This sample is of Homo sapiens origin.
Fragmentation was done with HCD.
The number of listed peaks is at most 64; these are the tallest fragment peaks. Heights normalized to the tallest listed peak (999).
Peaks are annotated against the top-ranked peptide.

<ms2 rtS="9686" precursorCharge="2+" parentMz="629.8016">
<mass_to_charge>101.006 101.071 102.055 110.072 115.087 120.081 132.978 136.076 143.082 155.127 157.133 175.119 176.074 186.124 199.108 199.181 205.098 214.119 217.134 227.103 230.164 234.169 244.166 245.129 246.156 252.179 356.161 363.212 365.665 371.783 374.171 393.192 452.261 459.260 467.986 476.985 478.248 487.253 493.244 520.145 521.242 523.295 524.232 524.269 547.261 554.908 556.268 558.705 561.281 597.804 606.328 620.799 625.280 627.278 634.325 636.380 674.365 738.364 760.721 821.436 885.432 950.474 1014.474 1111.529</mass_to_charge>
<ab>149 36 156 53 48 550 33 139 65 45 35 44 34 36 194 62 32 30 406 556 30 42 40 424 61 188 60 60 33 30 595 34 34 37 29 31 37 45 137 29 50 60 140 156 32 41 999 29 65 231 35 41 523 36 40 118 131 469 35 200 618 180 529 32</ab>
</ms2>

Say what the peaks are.
y(1) +R at 175.12; y(2) +A at 246.16; y(3) +M(ox) at 393.19; y(4) +M at 524.23; y(5) +T at 625.28; y(6) +L at 738.36; y(7) +F at 885.43; y(8) +E at 1014.47; y(9) +P at 1111.53; y(9)(2+) at 556.27; b(2) +FP at 245.13; b(3) +E at 374.17; b(4) +F at 521.24; b(5) +L at 634.33; y(5)-CH4SO at 561.28; y(6)-CH4SO at 674.37; y(7)-CH4SO at 821.44; y(8)-CH4SO at 950.47; y(9)-CH4SO(2+) at 524.27; y(9)-H2O(2+) at 547.26; b(3)-H2O at 356.16; a(2) at 217.13; a(4) at 493.24; a(5) at 606.33; p-CH4SO(2+) at 597.80; p-H2O(2+) at 620.80; int(PE-CO) at 199.11; int(PE) at 227.10; int(PEFL) at 487.25; imm E at 102.06; imm F at 120.08

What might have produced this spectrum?
FPEFLTMM(ox)AR, probability 0.95